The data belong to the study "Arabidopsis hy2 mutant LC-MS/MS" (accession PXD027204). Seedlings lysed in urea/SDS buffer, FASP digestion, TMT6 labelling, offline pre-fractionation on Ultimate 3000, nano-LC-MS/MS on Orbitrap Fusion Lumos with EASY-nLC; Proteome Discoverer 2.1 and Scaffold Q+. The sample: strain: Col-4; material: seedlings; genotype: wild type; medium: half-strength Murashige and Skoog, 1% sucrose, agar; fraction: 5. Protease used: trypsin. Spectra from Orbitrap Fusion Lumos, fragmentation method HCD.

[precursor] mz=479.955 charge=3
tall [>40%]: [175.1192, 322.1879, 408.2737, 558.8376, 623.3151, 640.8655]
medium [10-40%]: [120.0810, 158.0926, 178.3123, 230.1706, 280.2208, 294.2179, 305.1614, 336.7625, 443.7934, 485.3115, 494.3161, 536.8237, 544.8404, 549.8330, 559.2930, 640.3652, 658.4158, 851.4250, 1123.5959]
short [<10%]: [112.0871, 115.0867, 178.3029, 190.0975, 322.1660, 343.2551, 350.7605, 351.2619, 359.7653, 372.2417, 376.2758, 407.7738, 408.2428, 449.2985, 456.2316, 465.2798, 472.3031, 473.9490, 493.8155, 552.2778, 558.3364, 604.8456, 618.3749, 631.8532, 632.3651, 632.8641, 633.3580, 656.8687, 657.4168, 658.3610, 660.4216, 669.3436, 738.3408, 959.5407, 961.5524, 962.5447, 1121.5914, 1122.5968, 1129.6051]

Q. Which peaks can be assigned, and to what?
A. 175.1192 -> y(1) | 322.1879 -> y(2) | 552.2778 -> y(4) | 623.3151 -> y(5) | 738.3408 -> y(6) | 851.4250 -> y(7) | 294.2179 -> b(1)(2+) | 350.7605 -> b(2)(2+) | 408.2737 -> b(3)(2+) | 443.7934 -> b(4)(2+) | 494.3161 -> b(5)(2+) | 558.8376 -> b(6)(2+) | 158.0926 -> y(1)-17 | 305.1614 -> y(2)-17 | 485.3115 -> b(5)-18(2+) | 549.8330 -> b(6)-18(2+) | 473.9490 -> precursor-18(3+) | 112.0871 -> imm R-17 | 120.0810 -> imm F | 230.1706 -> tag ion

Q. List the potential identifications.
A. [TMT6plex]-K[TMT6plex]LDATEFR (confidence 0.99)

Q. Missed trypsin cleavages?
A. Total missed: 1 (after K1).

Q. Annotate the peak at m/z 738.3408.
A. The peak at m/z 738.3408 is y(6): the last 6 residues (DATEFR), charge 1+.

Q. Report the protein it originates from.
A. Serine/arginine-rich splicing factor SR30 (SR30, Q9XFR5), residues 165 to 172 (other genes whose proteins hold it: 5).

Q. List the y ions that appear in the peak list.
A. y1, y2, y4, y5, y6 and y7.